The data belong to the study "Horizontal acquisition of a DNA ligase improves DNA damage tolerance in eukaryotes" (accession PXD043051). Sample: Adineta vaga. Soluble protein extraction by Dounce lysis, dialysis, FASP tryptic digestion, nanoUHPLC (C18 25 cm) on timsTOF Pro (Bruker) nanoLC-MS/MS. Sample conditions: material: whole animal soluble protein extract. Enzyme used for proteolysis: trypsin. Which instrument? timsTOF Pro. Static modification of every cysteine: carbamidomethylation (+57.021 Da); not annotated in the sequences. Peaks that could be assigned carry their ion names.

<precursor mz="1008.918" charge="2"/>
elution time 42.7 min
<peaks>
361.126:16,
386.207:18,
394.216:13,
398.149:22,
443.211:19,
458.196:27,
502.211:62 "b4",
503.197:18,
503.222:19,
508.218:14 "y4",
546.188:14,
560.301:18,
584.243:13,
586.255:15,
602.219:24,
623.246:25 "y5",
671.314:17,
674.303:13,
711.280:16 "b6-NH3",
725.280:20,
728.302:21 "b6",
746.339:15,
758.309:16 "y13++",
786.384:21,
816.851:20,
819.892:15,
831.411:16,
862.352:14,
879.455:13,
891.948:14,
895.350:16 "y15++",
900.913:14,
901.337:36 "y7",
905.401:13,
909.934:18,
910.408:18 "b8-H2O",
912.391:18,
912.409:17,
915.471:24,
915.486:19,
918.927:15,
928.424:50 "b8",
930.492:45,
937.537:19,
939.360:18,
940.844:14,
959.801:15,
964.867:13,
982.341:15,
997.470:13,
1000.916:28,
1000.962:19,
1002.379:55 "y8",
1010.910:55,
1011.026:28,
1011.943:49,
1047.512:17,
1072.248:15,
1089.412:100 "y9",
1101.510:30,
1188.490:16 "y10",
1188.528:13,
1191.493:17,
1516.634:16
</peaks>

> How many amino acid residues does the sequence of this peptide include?
Peptide length = 17 residues.

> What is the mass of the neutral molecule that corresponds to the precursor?
(m/z − 1.00728) × 2 = 2015.821 Da.

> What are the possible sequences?
LNCNPETVSTDYDMSDR [0.99]

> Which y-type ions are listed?
y4, y5, y7, y8, y9, y10, y13 and y15.